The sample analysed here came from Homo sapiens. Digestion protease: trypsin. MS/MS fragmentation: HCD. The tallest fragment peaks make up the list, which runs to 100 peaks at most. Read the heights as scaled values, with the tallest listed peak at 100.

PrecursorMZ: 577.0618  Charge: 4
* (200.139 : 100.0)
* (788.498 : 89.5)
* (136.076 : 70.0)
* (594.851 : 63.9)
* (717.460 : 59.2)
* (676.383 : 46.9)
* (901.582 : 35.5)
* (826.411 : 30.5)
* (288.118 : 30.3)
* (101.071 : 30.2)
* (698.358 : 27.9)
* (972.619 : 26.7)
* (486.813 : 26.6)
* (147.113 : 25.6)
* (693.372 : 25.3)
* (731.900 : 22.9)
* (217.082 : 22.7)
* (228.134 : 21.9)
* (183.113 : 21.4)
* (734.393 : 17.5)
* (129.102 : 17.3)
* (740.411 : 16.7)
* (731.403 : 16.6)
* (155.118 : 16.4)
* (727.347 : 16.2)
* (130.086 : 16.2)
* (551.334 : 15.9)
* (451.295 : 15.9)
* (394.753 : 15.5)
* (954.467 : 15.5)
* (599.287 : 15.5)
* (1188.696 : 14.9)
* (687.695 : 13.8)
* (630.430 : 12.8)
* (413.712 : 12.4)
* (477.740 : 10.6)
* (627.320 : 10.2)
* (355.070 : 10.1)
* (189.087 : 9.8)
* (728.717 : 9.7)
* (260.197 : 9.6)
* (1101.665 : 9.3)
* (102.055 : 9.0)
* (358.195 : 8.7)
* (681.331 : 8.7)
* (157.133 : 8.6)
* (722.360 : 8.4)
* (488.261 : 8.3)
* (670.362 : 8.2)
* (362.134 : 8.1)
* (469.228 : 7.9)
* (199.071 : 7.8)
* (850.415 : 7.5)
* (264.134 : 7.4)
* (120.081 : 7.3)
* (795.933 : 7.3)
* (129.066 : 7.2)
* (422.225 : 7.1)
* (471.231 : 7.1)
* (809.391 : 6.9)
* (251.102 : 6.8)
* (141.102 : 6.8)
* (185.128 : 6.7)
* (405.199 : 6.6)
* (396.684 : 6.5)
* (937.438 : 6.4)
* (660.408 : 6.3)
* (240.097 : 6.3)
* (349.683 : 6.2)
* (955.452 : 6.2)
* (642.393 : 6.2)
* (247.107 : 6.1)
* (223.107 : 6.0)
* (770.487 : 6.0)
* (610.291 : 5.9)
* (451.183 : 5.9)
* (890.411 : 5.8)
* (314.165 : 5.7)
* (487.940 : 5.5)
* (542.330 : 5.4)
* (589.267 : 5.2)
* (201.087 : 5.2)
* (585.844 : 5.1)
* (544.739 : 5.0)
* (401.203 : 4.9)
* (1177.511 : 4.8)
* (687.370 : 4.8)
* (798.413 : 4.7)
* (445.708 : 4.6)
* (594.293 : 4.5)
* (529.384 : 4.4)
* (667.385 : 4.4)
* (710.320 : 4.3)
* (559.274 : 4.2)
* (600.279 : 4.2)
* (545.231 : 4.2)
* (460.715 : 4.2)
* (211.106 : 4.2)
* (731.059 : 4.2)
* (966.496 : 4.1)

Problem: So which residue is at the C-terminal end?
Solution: It is lysine (K).

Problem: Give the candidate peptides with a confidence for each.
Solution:
1) NLNREAQQYSEALASTRILK, probability 0.99

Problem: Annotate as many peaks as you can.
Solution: {"101.071": "imm Q", "102.055": "imm E", "129.102": "y1-H2O", "130.086": "y1-NH3", "136.076": "imm Y", "147.113": "y1", "157.133": "internal-AL-CO", "185.128": "internal-AL", "189.087": "internal-ST", "199.071": "internal-SE-H2O", "200.139": "a2", "201.087": "internal-EA", "211.106": "b2-NH3", "217.082": "internal-SE", "223.107": "internal-YS-CO", "228.134": "b2", "251.102": "internal-YS", "260.197": "y2", "288.118": "internal-SEA", "314.165": "b5 2+", "349.683": "b6 2+", "394.753": "y7 2+", "401.203": "internal-SEAL", "405.199": "b7-NH3 2+", "413.712": "b7 2+", "451.183": "internal-YSEA", "451.295": "y8 2+", "469.228": "b8-NH3 2+", "471.231": "internal-NREA", "477.740": "b8 2+", "486.813": "y9 2+", "529.384": "y4", "542.330": "y10-H2O 2+", "551.334": "y10 2+", "559.274": "b9 2+", "585.844": "y11-H2O 2+", "594.851": "y11 2+", "610.291": "b5-NH3", "627.320": "b5", "630.430": "y5", "670.362": "a6", "676.383": "y12 2+", "681.331": "b6-NH3", "693.372": "y18 3+", "698.358": "b6", "717.460": "y6", "731.059": "y19 3+", "731.403": "y13-H2O 2+", "731.900": "y13-NH3 2+", "740.411": "y13 2+", "770.487": "y7-H2O", "788.498": "y7", "795.933": "y14-NH3 2+", "809.391": "b7-NH3", "826.411": "b7", "901.582": "y8", "954.467": "b8", "972.619": "y9", "1101.665": "y10", "1188.696": "y11"}

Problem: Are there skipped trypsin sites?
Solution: 2, located after R4 and R17.

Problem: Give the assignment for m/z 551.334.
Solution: m/z 551.334 corresponds to y10 2+, i.e. the last 10 residues (EALASTRILK), charge 2+.

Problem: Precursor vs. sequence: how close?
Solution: The m/z calculates to 577.0619, so the error is -0.2 ppm.

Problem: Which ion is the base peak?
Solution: Ion: a2. m/z: 200.139. Corresponds to the first 2 residues (NL), charge 1+, minus CO.